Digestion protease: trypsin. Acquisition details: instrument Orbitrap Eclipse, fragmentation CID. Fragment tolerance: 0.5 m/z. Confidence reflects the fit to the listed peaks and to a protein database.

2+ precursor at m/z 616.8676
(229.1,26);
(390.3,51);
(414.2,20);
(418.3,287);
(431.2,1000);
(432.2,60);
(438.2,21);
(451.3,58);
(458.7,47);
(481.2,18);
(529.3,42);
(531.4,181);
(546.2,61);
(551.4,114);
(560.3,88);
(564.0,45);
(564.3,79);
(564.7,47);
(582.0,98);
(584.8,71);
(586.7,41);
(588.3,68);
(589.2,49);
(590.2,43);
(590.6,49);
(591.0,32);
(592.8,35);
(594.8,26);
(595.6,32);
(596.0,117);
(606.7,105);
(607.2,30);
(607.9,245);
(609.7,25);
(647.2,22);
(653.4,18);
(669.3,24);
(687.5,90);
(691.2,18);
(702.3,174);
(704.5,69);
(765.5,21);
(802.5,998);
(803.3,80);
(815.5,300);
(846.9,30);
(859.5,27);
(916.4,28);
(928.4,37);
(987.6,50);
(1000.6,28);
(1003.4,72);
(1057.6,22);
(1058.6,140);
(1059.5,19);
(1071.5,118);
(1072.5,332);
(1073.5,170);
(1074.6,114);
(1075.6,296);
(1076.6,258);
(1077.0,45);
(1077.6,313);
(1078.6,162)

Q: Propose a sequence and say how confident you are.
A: [TMTpro]-LIGVDGGAAR
Confidence in the match: 99%
Also possible: none found

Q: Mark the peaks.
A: 431.2 [y5], 546.2 [y6 +D], 702.3 [y8 +GV], 815.5 [y9 +I], 418.3 [b1 +[TMTpro]-L], 531.4 [b2 +I], 588.3 [b3 +G], 687.5 [b4 +V], 802.5 [b5 +D], 859.5 [b6 +G], 916.4 [b7 +G], 987.6 [b8 +A], 1058.6 [b9 +A], 229.1 [y2-NH3], 414.2 [y5-NH3], 529.3 [y6-NH3], 390.3 [a1], 607.9 [parent-H2O(2+)], 432.2 [y5 iso1], 1059.5 [b9 iso1]

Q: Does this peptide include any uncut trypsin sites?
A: Zero missed sites.